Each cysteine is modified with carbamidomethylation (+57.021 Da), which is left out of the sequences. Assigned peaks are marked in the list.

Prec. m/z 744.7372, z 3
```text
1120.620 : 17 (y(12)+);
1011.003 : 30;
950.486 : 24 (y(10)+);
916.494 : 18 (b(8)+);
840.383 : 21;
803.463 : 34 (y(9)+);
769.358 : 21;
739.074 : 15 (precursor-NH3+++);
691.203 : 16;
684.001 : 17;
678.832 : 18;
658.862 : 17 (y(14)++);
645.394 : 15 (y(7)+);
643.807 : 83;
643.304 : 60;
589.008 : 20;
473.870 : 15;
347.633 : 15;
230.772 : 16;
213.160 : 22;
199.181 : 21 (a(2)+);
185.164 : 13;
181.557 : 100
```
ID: IIM(+15.99)GEKVEPVGLM(+15.99)TGSGVVGVK
Estimated probability: 0.60

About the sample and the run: The material is from Mus musculus. The sample: strain: immortalized bone-marrow-derived macrophages (iBMDM); material: cells; genotype: AOAH knockout; treatment: Pam3CSK4 priming then transfected Kdo2-lipid A (double stimulation); time: 6 h priming then 24 h transfection. Peptides were produced with trypsin as the protease. Measured on LTQ Orbitrap Elite (HCD).